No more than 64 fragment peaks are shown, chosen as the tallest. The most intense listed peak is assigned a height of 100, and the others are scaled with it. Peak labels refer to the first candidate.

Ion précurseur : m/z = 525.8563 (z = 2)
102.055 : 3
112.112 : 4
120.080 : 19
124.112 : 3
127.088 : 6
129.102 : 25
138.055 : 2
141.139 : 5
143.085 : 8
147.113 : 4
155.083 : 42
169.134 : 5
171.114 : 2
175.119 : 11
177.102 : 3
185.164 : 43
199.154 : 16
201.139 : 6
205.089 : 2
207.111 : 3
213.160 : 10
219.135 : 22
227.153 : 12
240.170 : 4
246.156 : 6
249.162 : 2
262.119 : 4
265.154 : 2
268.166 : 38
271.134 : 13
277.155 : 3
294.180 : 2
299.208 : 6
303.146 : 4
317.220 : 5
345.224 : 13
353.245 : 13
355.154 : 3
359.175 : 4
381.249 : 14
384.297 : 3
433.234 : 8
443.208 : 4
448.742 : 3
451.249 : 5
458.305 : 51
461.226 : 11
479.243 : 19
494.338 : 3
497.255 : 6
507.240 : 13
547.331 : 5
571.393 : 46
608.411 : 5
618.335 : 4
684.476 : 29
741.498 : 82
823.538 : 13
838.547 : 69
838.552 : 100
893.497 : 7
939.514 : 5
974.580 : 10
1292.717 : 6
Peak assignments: 175.119: y1, 246.156: y2, 345.224: y3, 458.305: y4, 571.393: y5, 684.476: y6, 741.498: y7, 838.552: y8, 213.160: b2, 185.164: a2, 127.088: int(PG-28), 155.083: int(PG), 171.114: int(GL), 268.166: int(PGL), 381.249: int(PGLI)
Candidate: LVPGLILVAR (toss-up, 50%); LVPGLIIVAR (toss-up, 50%)
Leucine and isoleucine cannot be told apart here.
Observed mass: 1049.698 Da

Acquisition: Protease: trypsin.